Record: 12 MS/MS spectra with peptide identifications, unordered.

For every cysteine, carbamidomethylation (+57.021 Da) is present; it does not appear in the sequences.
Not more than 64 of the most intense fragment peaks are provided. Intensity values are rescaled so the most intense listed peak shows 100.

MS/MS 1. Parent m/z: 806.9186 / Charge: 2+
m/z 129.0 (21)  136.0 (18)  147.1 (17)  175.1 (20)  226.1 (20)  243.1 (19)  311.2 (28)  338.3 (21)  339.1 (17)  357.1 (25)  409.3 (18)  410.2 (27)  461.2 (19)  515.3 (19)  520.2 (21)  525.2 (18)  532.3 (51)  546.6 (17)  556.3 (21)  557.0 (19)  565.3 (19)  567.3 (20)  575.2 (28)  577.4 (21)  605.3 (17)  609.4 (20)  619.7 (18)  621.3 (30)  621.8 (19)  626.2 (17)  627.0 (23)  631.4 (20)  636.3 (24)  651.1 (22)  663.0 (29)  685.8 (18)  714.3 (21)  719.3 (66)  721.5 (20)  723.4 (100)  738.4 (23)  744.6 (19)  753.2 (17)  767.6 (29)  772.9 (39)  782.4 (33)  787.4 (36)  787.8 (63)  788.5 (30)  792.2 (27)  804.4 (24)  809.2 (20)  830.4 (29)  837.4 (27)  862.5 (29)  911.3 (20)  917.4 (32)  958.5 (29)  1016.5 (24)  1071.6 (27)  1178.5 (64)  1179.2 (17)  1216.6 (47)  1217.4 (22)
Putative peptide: QNIADLQAQVAANEK
P(correct): 99%
Theoretical neutral mass: 1611.8216 Da | Precursor mass error: +0.6 ppm | Bonds covered: 8 of 14
Peak labels:
147.1	y1
461.2	y4
532.3	y5
631.4	y6
830.4	y8
958.5	y9
1071.6	y10
243.1	b2
129.0	y1-H2O
515.3	y5-NH3
226.1	b2-NH3
338.3	b3-H2O
409.3	b4-H2O
410.2	b4-NH3
525.2	b5-NH3
837.4	b8-NH3

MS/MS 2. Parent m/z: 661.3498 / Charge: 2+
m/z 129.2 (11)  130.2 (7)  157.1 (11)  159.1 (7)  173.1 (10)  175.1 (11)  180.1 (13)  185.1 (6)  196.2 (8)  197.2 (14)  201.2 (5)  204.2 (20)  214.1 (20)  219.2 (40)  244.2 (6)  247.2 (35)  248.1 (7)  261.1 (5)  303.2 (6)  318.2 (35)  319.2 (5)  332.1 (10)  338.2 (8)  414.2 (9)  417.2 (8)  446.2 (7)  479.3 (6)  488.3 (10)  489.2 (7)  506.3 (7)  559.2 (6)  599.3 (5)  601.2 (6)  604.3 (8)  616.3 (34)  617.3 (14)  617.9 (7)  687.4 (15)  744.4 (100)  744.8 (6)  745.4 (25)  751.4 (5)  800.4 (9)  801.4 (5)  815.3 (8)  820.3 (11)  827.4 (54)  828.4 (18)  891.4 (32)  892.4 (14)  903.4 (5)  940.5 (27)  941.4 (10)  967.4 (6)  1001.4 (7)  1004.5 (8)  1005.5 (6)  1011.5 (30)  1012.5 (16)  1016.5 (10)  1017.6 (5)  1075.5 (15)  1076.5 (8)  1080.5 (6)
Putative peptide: FVALM(ox)GAGAALER
P(correct): 99%
Theoretical neutral mass: 1320.6860 Da | Precursor mass error: -0.7 ppm | Bonds covered: 10 of 12
Peak labels:
175.1	y1
417.2	y3
488.3	y4
559.2	y5
616.3	y6
687.4	y7
744.4	y8
891.4	y9
446.2	y9++
1004.5	y10
1075.5	y11
247.2	b2
318.2	b3
157.1	y1-H2O
599.3	y6-NH3
414.2	b4-NH3
219.2	a2
892.4	y9 iso1
1005.5	y10 iso1
1076.5	y11 iso1

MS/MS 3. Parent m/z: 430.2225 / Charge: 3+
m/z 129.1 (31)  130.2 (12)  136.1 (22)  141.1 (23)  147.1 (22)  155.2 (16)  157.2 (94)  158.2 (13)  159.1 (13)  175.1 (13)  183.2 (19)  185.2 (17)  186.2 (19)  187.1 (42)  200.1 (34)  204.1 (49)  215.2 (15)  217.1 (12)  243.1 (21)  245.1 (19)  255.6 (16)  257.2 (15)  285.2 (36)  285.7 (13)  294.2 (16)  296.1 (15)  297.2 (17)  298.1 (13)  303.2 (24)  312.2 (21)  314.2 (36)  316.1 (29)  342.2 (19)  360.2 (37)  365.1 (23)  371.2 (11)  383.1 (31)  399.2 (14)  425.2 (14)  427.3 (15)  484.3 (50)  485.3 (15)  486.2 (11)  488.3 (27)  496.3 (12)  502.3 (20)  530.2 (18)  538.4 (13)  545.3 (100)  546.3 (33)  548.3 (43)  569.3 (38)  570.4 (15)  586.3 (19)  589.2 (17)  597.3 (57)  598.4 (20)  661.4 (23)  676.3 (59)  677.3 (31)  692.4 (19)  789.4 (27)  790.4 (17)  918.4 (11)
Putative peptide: AIADEISSHAFK
P(correct): 99%
Theoretical neutral mass: 1287.6459 Da | Precursor mass error: -0.2 ppm | Bonds covered: 9 of 11
Peak labels:
147.1	y1
294.2	y2
365.1	y3
183.2	y3++
502.3	y4
589.2	y5
676.3	y6
789.4	y7
918.4	y8
185.2	b2
371.2	b4
129.1	y1-H2O
484.3	y4-H2O
157.2	a2
485.3	y4-H2O iso1
677.3	y6 iso1
790.4	y7 iso1

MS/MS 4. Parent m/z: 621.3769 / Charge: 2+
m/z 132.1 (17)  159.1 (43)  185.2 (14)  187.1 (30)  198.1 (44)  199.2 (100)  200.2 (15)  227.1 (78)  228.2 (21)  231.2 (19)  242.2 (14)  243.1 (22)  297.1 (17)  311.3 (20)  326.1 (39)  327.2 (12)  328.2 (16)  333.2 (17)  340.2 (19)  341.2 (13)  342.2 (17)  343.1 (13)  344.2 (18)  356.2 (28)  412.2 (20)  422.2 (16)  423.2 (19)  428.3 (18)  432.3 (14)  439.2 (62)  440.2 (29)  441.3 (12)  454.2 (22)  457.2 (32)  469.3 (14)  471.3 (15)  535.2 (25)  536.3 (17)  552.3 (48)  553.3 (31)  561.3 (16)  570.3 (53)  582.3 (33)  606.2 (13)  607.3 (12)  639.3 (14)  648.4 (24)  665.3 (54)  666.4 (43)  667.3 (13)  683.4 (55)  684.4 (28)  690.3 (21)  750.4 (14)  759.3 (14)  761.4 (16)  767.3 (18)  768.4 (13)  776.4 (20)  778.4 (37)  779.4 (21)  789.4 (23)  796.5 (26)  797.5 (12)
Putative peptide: IIINQTIQSVL
P(correct): 99%
Theoretical neutral mass: 1240.7391 Da | Precursor mass error: +0.1 ppm | Bonds covered: 8 of 10
Peak labels:
132.1	y1
231.2	y2
227.1	b2
340.2	b3
454.2	b4
582.3	b5
683.4	b6
796.5	b7
428.3	y4-H2O
665.3	b6-H2O
778.4	b7-H2O
199.2	a2
684.4	b6 iso1
797.5	b7 iso1

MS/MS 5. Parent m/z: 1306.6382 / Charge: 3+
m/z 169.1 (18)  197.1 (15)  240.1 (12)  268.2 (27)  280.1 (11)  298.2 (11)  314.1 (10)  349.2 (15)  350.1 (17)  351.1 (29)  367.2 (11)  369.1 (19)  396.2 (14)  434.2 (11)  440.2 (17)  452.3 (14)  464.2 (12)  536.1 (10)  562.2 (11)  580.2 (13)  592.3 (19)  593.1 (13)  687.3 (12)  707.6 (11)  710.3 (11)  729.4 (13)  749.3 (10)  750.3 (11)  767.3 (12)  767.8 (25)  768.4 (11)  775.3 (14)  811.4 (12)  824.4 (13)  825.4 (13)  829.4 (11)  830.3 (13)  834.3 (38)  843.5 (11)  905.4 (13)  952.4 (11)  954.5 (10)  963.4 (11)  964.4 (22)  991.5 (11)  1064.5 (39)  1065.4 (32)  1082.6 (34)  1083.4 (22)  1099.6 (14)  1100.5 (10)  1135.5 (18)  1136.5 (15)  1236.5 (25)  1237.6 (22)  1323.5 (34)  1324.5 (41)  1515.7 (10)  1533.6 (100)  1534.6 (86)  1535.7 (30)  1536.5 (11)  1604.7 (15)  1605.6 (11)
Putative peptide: QQGVTTLNKEPANTSSSTTPVATAPISTATENQENSSR
P(correct): 90%
Theoretical neutral mass: 3916.8886 Da | Precursor mass error: +1.1 ppm | Bonds covered: 13 of 37
Peak labels:
349.2	y3
592.3	y5
834.3	y7
963.4	y8
1064.5	y9
1135.5	y10
1236.5	y11
1323.5	y12
1533.6	y14
767.3	y14++
1604.7	y15
314.1	b3
1099.6	b10
829.4	b16++
1515.7	y14-H2O
240.1	b2-NH3
396.2	b4-NH3
710.3	b7-H2O
824.4	b8-H2O
825.4	b8-NH3
952.4	b9-H2O
1082.6	b10-NH3
964.4	b19-H2O++
1065.4	y9 iso1
1083.4	b10-NH3 iso1
1100.5	b10 iso1
1136.5	y10 iso1
1237.6	y11 iso1
1534.6	y14 iso1
1605.6	y15 iso1

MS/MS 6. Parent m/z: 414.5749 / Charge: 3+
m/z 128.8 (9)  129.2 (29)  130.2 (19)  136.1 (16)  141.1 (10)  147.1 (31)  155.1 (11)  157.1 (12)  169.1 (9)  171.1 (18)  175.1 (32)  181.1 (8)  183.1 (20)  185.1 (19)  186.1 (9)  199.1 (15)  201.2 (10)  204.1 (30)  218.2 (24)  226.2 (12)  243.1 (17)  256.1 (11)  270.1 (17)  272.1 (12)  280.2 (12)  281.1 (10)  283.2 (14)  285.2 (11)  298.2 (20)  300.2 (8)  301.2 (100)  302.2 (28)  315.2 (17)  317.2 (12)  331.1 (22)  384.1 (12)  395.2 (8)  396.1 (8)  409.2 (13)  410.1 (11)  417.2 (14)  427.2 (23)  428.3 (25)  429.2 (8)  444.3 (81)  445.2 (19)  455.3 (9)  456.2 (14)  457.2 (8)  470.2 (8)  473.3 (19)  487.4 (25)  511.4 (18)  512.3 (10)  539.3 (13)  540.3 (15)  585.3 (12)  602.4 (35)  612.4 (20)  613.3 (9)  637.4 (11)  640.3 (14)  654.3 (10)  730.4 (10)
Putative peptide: KSVLESSPLPGK
P(correct): 99%
Theoretical neutral mass: 1240.7027 Da | Precursor mass error: +0.1 ppm | Bonds covered: 6 of 11
Peak labels:
147.1	y1
204.1	y2
301.2	y3
511.4	y5
315.2	b3
428.3	b4
283.2	y3-H2O
199.1	b2-NH3
298.2	b3-NH3
540.3	b5-NH3
429.2	b4 iso1

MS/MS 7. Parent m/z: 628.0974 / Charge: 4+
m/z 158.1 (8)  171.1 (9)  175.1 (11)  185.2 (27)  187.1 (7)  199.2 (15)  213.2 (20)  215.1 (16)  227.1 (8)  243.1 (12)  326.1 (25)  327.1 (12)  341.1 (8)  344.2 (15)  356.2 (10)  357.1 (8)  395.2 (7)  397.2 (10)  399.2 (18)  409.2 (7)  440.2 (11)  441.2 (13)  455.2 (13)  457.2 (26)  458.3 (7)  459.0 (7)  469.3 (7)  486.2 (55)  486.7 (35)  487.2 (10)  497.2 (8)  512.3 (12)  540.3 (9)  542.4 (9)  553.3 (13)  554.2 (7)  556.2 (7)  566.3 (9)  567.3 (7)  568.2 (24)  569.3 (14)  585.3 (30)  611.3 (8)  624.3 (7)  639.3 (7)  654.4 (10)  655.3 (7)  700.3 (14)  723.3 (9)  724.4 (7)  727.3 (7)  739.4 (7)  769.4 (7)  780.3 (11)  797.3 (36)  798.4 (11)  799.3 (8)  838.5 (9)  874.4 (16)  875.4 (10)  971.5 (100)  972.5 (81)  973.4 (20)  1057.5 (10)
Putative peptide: VILELAESNIETLIPGYTHLQR
P(correct): 99%
Theoretical neutral mass: 2508.3588 Da | Precursor mass error: +0.7 ppm | Bonds covered: 11 of 21
Peak labels:
175.1	y1
553.3	y4
654.4	y5
409.2	y6++
874.4	y7
971.5	y8
486.2	y8++
213.2	b2
326.1	b3
455.2	b4
568.2	b5
639.3	b6
158.1	y1-NH3
399.2	y3-NH3
185.2	a2
540.3	a5
875.4	y7 iso1

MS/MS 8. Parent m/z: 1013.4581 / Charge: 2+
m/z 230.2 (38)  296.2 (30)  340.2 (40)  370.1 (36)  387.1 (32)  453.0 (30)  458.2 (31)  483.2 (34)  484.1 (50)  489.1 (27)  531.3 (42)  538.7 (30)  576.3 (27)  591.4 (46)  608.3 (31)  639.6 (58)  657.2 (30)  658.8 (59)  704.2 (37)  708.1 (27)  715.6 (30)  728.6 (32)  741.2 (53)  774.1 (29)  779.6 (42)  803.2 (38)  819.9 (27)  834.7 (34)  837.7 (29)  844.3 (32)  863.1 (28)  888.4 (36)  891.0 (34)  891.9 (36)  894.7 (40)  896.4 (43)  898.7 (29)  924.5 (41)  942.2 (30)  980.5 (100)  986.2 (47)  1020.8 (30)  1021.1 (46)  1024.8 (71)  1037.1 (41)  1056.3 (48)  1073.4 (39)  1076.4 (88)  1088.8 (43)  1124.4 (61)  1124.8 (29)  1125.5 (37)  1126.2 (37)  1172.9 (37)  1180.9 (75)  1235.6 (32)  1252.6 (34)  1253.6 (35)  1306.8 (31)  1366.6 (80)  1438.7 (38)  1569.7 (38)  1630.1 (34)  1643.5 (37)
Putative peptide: WAEAMANQGSGGAYEISQR
P(correct): 90%
Theoretical neutral mass: 2024.9010 Da | Precursor mass error: +0.3 ppm | Bonds covered: 6 of 18
Peak labels:
980.5	y9
1124.4	y11
1252.6	y12
1366.6	y13
387.1	b3
458.2	b4
774.1	b7
230.2	a2

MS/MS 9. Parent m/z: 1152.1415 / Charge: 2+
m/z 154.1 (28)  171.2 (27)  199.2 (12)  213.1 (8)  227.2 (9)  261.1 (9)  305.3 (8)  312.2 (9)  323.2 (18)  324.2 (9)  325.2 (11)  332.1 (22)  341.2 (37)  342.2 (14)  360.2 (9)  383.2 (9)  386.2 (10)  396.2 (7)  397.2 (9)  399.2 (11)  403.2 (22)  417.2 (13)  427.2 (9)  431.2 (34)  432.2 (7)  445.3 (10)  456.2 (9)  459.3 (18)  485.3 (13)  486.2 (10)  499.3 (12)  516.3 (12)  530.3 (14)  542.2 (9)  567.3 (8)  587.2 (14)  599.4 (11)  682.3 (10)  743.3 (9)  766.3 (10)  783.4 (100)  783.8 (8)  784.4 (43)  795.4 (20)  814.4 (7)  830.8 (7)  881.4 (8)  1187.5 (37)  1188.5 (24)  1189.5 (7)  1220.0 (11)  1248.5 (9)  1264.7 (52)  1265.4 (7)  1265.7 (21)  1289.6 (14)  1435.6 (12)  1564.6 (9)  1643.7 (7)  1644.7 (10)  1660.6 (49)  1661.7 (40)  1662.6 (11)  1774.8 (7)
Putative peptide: IIDAEGLTLLPGVIDPQVHFR
P(correct): 90%
Theoretical neutral mass: 2302.2685 Da | Precursor mass error: -0.0 ppm | Bonds covered: 6 of 20
Peak labels:
459.3	y3
783.4	y6
1264.7	y11
227.2	b2
542.2	b5
599.4	b6
305.3	y2-NH3
766.3	y6-NH3
396.2	b4-NH3
795.4	b8-H2O
199.2	a2

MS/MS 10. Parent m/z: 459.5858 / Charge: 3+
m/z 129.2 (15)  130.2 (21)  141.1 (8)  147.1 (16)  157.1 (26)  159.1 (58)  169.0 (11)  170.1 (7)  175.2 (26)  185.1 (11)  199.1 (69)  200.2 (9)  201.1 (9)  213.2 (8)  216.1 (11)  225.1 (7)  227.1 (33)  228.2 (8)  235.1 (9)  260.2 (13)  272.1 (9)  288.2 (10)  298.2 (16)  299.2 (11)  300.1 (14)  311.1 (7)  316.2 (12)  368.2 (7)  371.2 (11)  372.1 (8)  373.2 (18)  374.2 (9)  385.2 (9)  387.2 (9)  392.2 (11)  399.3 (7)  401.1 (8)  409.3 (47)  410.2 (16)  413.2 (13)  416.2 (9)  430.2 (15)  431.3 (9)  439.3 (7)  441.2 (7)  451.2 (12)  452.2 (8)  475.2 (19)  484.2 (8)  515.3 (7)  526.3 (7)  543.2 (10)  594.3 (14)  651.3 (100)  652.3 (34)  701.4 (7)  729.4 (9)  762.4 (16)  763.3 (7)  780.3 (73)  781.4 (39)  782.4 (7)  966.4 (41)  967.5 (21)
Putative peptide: LLALWEGGQPHR
P(correct): 99%
Theoretical neutral mass: 1375.7361 Da | Precursor mass error: -0.4 ppm | Bonds covered: 8 of 11
Peak labels:
175.2	y1
409.3	y3
594.3	y5
651.3	y6
780.3	y7
966.4	y8
484.2	y8++
227.1	b2
298.2	b3
762.4	y7-H2O
199.1	a2
157.1	y1-H2O or y2++
392.2	b7++ or y3-NH3
159.1	immonium W
410.2	y3 iso1
652.3	y6 iso1
763.3	y7-H2O iso1
781.4	y7 iso1
967.5	y8 iso1

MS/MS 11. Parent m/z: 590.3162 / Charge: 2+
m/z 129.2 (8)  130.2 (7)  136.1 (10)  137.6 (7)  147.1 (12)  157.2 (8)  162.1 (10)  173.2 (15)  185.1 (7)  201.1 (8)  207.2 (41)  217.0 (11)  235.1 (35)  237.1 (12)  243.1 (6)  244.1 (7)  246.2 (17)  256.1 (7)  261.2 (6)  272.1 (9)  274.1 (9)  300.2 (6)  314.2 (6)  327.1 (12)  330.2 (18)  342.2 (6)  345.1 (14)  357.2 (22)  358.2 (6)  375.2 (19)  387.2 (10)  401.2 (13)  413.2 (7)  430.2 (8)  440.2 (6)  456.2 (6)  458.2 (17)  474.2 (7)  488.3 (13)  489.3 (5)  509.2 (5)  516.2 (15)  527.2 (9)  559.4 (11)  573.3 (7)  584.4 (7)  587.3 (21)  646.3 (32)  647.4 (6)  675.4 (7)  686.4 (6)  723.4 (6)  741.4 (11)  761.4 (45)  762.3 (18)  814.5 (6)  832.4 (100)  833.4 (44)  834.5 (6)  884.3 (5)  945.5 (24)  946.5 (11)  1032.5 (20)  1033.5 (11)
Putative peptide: FSIADSAIEVK
P(correct): 99%
Theoretical neutral mass: 1178.6183 Da | Precursor mass error: -0.4 ppm | Bonds covered: 10 of 10
Peak labels:
147.1	y1
246.2	y2
375.2	y3
488.3	y4
559.4	y5
646.3	y6
761.4	y7
832.4	y8
945.5	y9
1032.5	y10
235.1	b2
357.2	y3-H2O
814.5	y8-H2O
217.0	b2-H2O
330.2	b3-H2O
401.2	b4-H2O
516.2	b5-H2O
207.2	a2
489.3	y4 iso1
647.4	y6 iso1
762.3	y7 iso1
833.4	y8 iso1
946.5	y9 iso1

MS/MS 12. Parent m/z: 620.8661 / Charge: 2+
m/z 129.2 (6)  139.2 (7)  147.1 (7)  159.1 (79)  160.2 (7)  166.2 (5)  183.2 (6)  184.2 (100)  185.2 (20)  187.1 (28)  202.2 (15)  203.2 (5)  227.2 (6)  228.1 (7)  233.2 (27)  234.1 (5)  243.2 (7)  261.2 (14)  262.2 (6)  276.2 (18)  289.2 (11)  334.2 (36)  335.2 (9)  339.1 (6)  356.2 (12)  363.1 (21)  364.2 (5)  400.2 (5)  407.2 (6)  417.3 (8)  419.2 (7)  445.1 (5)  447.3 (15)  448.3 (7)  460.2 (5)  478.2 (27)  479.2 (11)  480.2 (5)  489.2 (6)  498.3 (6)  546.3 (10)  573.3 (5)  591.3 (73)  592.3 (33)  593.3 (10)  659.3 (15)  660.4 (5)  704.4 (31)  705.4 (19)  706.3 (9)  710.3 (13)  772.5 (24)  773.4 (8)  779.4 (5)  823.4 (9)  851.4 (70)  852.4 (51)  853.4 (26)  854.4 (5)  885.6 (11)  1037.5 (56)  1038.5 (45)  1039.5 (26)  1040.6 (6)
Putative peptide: LNQLLLEQAAK
P(correct): 90%
Theoretical neutral mass: 1239.7187 Da | Precursor mass error: -0.8 ppm | Bonds covered: 8 of 10
Peak labels:
147.1	y1
289.2	y3
417.3	y4
546.3	y5
659.3	y6
772.5	y7
885.6	y8
228.1	b2
356.2	b3
129.2	y1-H2O
400.2	y4-NH3
339.1	b3-NH3
660.4	y6 iso1
773.4	y7 iso1

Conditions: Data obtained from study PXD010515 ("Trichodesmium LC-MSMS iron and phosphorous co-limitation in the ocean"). organism=Trichodesmium erythraeum IMS101. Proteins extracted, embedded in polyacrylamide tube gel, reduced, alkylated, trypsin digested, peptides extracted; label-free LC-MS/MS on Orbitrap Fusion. The sample: strain: IMS101. Peptides were produced with trypsin as the protease. MS instrument: Orbitrap Fusion. Low-resolution MS/MS; allow 0.5 m/z on fragment masses.